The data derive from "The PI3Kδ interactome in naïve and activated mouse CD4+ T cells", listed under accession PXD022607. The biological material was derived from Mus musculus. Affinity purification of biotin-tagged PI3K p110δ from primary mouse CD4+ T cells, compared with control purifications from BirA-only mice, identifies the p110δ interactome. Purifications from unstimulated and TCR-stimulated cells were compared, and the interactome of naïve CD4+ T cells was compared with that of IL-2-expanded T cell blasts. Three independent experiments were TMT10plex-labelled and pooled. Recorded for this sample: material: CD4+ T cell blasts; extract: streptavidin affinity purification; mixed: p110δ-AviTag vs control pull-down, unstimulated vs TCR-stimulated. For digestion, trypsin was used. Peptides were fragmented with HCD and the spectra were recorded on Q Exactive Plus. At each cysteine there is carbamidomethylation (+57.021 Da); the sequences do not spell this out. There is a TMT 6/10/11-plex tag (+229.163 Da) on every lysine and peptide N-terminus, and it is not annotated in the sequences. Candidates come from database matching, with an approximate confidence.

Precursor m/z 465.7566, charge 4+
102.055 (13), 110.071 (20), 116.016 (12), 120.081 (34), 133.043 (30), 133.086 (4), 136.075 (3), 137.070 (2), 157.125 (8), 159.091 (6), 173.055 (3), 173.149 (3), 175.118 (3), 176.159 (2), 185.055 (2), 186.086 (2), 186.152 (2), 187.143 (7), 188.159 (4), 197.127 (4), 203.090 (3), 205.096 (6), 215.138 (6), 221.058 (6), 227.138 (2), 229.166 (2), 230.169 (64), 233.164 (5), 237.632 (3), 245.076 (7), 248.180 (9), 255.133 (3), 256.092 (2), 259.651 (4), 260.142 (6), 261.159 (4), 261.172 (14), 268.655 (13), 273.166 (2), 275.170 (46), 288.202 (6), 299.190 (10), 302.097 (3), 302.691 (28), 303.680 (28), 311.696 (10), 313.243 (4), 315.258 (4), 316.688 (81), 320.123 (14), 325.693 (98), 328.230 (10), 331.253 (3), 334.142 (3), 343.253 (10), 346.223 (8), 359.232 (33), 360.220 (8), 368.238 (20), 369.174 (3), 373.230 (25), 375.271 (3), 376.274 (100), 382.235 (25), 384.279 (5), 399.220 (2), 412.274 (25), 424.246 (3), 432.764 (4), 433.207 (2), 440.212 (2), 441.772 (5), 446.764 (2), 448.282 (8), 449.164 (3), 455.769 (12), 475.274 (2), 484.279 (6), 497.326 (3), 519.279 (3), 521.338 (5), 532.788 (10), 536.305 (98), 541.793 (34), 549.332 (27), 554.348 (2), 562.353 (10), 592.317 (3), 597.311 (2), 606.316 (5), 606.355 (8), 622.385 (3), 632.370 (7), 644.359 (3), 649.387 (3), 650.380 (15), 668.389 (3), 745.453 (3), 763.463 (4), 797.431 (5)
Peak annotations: y_1 at 376.274, b_4 2+ at 325.693, y_2 at 536.305, b_4-H2O 2+ at 316.688, cleaved tag at 230.169, b_3 2+ at 275.170, Imm-F at 120.081, b_8 2+ at 541.793, Imm-C(cam) at 133.043, b_3 at 549.332, b_5 2+ at 382.235, b_5-H2O 2+ at 373.230, b_2 at 412.274, Imm-H at 110.071, b_4 at 650.380, int(FGD) at 320.123, y_2 2+ at 268.655, Imm-E at 102.055, b_6 2+ at 455.769, b_1 at 299.190, b_8-H2O 2+ at 532.788, int(DE) at 245.076, int(TL-CO) at 187.143, b_4-H2O at 632.370, y_2-NH3 2+ at 260.142, int(FG) at 205.096, b_7 2+ at 484.279, int(TL) at 215.138, a_3 at 521.338, b_9 2+ at 606.316, a_2 at 384.279, int(LF-CO) at 233.164, b_5 at 763.463, int(TL-H2O) at 197.127, int(LF) at 261.159, int(GD) at 173.055, b_5-H2O at 745.453, y_2-NH3 at 519.279, a_4 at 622.385, y_3 at 649.387, int(FGDE) at 449.164, int(GDE) at 302.097, b_9-H2O 2+ at 597.311, b_7-H2O 2+ at 475.274, int(LFGD) at 433.207, b_6-H2O 2+ at 446.764
Possible sequences: {"S[Dehydrated]LHTLFGDELCK": 0.90}
Calculated mass: 1859.0017 Da
Protein match: Albumin (ALB, P02769)
Species: Bos taurus
Residues the ladder does not order: none